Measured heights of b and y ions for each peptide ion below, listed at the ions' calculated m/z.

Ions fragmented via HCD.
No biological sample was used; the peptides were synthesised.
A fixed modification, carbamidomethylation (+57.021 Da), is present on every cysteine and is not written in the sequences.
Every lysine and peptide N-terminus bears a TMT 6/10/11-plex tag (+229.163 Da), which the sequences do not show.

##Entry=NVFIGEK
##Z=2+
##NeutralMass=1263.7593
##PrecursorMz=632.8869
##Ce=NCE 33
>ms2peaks
344.213; 70 [b1]
376.276; 54 [y1]
443.282; 87 [b2]
505.318; 12 [y2]
562.340; 100 [y3]
590.350; 73 [b3]
675.424; 52 [y4]
703.434; 40 [b4]
760.456; 12 [b5]
822.492; 72 [y5]
889.498; 25 [b6]
921.561; 31 [y6]

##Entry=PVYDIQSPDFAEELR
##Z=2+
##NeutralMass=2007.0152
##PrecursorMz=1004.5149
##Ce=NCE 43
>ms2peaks
175.119; 61 [y1]
288.203; 44 [y2]
327.223; 7 [b1]
417.246; 14 [y3]
426.291; 37 [b2]
546.288; 7 [y4]
589.355; 14 [b3]
617.325; 6 [y5]
704.382; 100 [b4]
764.394; 45 [y6]
817.466; 14 [b5]
879.421; 3 [y7]
945.524; 11 [b6]
976.473; 8 [y8]
1032.556; 5 [b7]
1063.505; 4 [y9]
1244.636; 3 [b9]
1304.648; 9 [y11]

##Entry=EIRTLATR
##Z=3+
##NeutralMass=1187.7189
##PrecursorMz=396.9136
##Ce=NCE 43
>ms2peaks
175.119; 100 [y1]
276.167; 14 [y2]
314.703; 13 [b3++]
347.204; 47 [y3]
359.213; 79 [b1]
415.764; 32 [y7++]
421.768; 13 [b5++]
457.287; 3 [b6++]
460.288; 30 [y4]
472.297; 21 [b2]
507.811; 2 [b7++]
561.336; 27 [y5]
729.446; 3 [b4]

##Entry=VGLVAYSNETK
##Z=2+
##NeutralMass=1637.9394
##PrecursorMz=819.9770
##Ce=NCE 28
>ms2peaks
329.239; 74 [b1]
376.276; 42 [y1]
386.260; 27 [b2]
477.323; 47 [y2]
499.344; 91 [b3]
598.413; 100 [b4]
606.366; 9 [y3]
669.450; 59 [b5]
720.409; 24 [y4]
807.441; 62 [y5]
832.513; 32 [b6]
919.545; 13 [b7]
970.504; 65 [y6]
1041.541; 99 [y7]
1140.610; 41 [y8]
1162.631; 33 [b9]
1253.694; 13 [y9]
1263.678; 14 [b10]
1310.715; 69 [y10]

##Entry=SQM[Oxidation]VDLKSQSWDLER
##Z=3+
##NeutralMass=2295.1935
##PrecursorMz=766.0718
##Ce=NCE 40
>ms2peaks
175.119; 89 [y1]
304.162; 7 [y2]
317.202; 31 [b1]
417.246; 100 [y3]
445.261; 31 [b2]
532.273; 8 [y4]
592.296; 5 [b3]
638.870; 3 [b7++]
682.386; 2 [b8++]
689.370; 9 [y9++]
691.365; 1 [b4]
718.352; 8 [y5]
745.912; 49 [y10++]
746.416; 34 [b9++]
789.932; 1 [b10++]
803.425; 6 [y11++]
805.384; 15 [y6]
806.392; 11 [b5]
852.960; 7 [y12++]
919.476; 1 [b6]
933.442; 9 [y7]
940.485; 4 [b12++]
997.027; 2 [b13++]
1020.474; 26 [y8]
1377.732; 5 [y9]
1490.816; 2 [y10]
1491.824; 2 [b9]
1605.843; 4 [y11]

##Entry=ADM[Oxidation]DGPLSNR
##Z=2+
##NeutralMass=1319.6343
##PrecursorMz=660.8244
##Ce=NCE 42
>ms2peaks
175.119; 28 [y1]
289.162; 8 [y2]
301.207; 14 [b1]
376.194; 5 [y3]
416.234; 36 [b2]
489.278; 1 [y4]
563.270; 1 [b3]
586.331; 5 [y5]
643.352; 100 [y6]
678.297; 4 [b4]
735.318; 7 [b5]
758.379; 6 [y7]

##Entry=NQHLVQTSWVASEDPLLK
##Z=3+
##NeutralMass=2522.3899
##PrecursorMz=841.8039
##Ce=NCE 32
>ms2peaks
376.276; 50 [y1]
411.245; 17 [b5++]
475.274; 33 [b6++]
489.360; 17 [y2]
525.798; 17 [b7++]
569.314; 33 [b8++]
699.497; 100 [y4]
711.888; 17 [b10++]
814.524; 17 [y5]
821.483; 33 [b5]
1030.598; 33 [y7]
1101.635; 33 [y8]

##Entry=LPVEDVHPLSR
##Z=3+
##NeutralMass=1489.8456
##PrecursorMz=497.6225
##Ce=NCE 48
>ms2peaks
175.119; 38 [y1]
236.648; 2 [y4++]
262.151; 11 [y2]
305.177; 1 [y5++]
343.254; 100 [b1]
375.235; 9 [y3]
440.307; 7 [b2]
472.288; 81 [y4]
539.375; 17 [b3]
609.347; 6 [y5]
668.418; 7 [b4]
708.415; 3 [y6]
783.445; 38 [b5]
823.442; 2 [y7]

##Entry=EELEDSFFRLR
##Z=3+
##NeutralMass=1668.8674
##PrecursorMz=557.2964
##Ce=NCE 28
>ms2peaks
175.119; 12 [y1]
288.203; 3 [y2]
296.190; 1 [y4++]
359.213; 3 [b1]
369.724; 2 [y5++]
413.240; 100 [y6++]
470.754; 18 [y7++]
488.255; 10 [b2]
591.373; 1 [y4]
591.817; 5 [y9++]
601.339; 8 [b3]
656.338; 2 [y10++]
691.843; 4 [b9++]
730.382; 7 [b4]
748.385; 3 [b10++]
845.409; 20 [b5]
932.441; 2 [b6]

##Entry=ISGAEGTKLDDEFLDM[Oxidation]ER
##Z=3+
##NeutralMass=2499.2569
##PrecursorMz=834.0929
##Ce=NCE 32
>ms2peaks
175.119; 37 [y1]
304.162; 9 [y2]
343.254; 37 [b1]
430.286; 11 [b2]
451.197; 43 [y3]
487.308; 6 [b3]
558.345; 9 [b4]
601.861; 20 [b8++]
658.403; 17 [b9++]
687.387; 20 [b5]
715.916; 86 [b10++]
744.409; 6 [b6]
773.430; 100 [b11++]
826.376; 6 [y6]
828.411; 46 [y11++]
837.951; 40 [b12++]
845.457; 6 [b7]
907.446; 14 [y13++]
911.485; 29 [b13++]
955.419; 17 [y7]
968.027; 17 [b14++]
1025.541; 89 [b15++]
1035.996; 6 [y16++]
1070.446; 14 [y8]
1079.512; 20 [y17++]
1099.059; 3 [b16++]
1163.580; 11 [b17++]
1185.473; 3 [y9]

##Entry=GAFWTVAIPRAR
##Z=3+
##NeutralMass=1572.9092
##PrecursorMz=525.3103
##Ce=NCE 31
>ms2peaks
120.081; 17 [Imm-F]
175.119; 39 [y1]
246.156; 12 [y2]
250.159; 31 [y4++]
287.192; 8 [b1]
306.701; 12 [y5++]
342.219; 17 [y6++]
358.229; 39 [b2]
391.753; 17 [y7++]
402.257; 2 [y3]
442.277; 14 [y8++]
499.310; 78 [y4]
505.297; 100 [b3]
535.317; 12 [y9++]

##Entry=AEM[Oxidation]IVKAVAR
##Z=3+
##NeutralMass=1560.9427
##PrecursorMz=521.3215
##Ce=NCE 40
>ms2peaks
175.119; 100 [y1]
246.156; 8 [y2]
301.207; 24 [b1]
345.224; 3 [y3]
387.263; 12 [y5++]
416.262; 11 [y4]
430.250; 30 [b2]
436.798; 10 [y6++]
493.340; 19 [y7++]
573.852; 15 [b6++]
577.285; 13 [b3]
609.370; 13 [b7++]
658.904; 10 [b8++]
690.369; 7 [b4]
694.423; 5 [b9++]
872.588; 7 [y6]
985.672; 4 [y7]